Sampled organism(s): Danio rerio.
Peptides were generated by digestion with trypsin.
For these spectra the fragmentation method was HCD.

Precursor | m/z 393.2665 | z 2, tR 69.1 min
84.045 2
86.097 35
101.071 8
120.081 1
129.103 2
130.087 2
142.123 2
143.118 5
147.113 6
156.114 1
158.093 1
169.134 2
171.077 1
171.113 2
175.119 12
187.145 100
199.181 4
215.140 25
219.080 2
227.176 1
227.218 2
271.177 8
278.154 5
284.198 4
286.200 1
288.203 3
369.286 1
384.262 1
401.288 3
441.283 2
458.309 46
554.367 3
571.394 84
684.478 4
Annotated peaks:
- 175.12: y1
- 288.20: y2
- 401.29: y3
- 458.31: y4
- 571.39: y5
- 286.20: y5^2
- 684.48: y6
- 215.14: b2
- 158.09: y1-17
- 271.18: y2-17
- 441.28: y4-17
- 554.37: y5-17
- 187.15: a2
- 384.26: p-18^2
- 143.12: int IG-28
- 171.11: int IG
- 199.18: int LI-28
- 227.18: int LI
- 284.20: int LIG
- 86.10: imm. L/I
Possible sequences: {"TLIGILR": "99%"}
Chemical formula: C36H68N10O9
Calculated mass: 784.5171 Da
Precursor mass error: +1.7 ppm
Intensity explained: 90%
Taxon: Danio rerio
Precursor neutral mass: 784.518 Da
Residues whose order the peaks leave open: none